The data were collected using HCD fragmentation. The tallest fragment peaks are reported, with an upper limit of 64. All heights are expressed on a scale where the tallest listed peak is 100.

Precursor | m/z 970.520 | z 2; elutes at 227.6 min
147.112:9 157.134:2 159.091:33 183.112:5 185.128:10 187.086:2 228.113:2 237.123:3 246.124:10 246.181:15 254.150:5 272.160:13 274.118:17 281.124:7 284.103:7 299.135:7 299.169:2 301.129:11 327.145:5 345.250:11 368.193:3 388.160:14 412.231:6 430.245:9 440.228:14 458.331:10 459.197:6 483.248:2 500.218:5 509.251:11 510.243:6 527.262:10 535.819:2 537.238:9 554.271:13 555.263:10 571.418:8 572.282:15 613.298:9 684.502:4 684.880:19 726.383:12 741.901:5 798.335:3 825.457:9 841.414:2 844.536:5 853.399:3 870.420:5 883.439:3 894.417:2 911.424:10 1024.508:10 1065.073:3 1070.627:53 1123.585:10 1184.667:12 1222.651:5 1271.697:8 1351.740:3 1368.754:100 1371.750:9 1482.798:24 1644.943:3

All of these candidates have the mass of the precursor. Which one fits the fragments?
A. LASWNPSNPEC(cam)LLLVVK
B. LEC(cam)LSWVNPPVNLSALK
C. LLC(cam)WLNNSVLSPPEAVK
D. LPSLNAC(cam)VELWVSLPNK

A
Matched fragment ions of the b and y series: 18 for A, 1 for B, 2 for C and 2 for D.

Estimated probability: 99%
Fragment assignments:
147.112	y1
157.134	a2
159.091	imm. W
185.128	b2
246.124	internal SW-CO
246.181	y2
254.150	b3-H2O
272.160	b3
274.118	internal SW
281.124	internal NPS-H2O
299.135	internal NPS
301.129	internal WN
345.250	y3
388.160	internal SWN
440.228	b4-H2O
458.331	y4
459.197	internal ASWN
500.218	internal PEC(cam)L
535.819	y9^2
554.271	b5-H2O
571.418	y5
572.282	b5
613.298	internal PEC(cam)LL
684.502	y6
684.880	y12^2
726.383	internal PEC(cam)LLL
741.901	y13^2
844.536	y7
1070.627	y9
1184.667	y10
1271.697	y11
1351.740	y12-NH3
1368.754	y12
1482.798	y13